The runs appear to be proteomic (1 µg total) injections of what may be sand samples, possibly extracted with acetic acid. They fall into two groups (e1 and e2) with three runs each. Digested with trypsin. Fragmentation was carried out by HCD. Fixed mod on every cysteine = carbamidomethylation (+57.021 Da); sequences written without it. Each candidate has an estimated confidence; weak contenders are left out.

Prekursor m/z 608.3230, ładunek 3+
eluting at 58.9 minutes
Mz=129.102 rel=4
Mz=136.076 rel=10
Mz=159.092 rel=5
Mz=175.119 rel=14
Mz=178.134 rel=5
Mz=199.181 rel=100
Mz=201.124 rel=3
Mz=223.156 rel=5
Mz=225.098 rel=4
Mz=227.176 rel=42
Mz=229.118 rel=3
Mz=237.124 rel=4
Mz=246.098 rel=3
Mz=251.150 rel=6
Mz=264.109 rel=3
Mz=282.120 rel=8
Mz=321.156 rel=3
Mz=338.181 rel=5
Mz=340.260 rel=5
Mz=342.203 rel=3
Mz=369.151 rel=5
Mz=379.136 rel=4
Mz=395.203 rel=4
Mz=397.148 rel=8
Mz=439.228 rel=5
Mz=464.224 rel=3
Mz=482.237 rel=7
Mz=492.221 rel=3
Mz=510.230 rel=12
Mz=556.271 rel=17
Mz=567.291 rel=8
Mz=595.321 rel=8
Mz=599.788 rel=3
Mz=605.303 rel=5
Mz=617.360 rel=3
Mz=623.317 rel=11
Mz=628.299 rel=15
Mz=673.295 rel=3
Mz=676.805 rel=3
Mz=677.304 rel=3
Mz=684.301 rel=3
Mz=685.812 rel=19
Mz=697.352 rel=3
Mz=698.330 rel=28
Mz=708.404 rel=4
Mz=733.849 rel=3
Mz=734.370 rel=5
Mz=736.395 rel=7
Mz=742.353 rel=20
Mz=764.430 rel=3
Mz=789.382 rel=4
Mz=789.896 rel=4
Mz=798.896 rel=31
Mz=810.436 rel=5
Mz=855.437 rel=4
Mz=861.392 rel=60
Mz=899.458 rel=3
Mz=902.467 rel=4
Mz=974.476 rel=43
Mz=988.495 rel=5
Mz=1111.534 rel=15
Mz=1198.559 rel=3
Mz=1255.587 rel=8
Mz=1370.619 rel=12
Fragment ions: 136.076 (imm Y), 175.119 (y1), 199.181 (a2), 201.124 (LD-CO internal), 223.156 (HL-CO internal), 225.098 (SH internal), 227.176 (b2), 229.118 (LD internal), 251.150 (HL internal), 264.109 (GSH-H2O internal), 282.120 (GSH internal), 321.156 (y2-NH3), 338.181 (y2), 340.260 (b3), 342.203 (LLD internal), 395.203 (GSHL internal), 397.148 (DGSH internal), 439.228 (y3), 556.271 (y8 2+), 567.291 (y4), 599.788 (y9 2+), 628.299 (y10 2+), 676.805 (y11-H2O 2+), 677.304 (y11-NH3 2+), 685.812 (y11 2+), 698.330 (y5), 742.353 (y12 2+), 789.896 (y13-H2O 2+), 798.896 (y13 2+), 855.437 (y14 2+), 861.392 (y6), 974.476 (y7), 1111.534 (y8), 1198.559 (y9), 1255.587 (y10), 1370.619 (y11)
Suggested sequence: LILLDGSHLYMQTYR
Match confidence: 0.99
Modifications: none
Precursor error: +1.3 ppm
Cleavages seen: 14 of 14
Precursor neutral mass: 1821.947 Da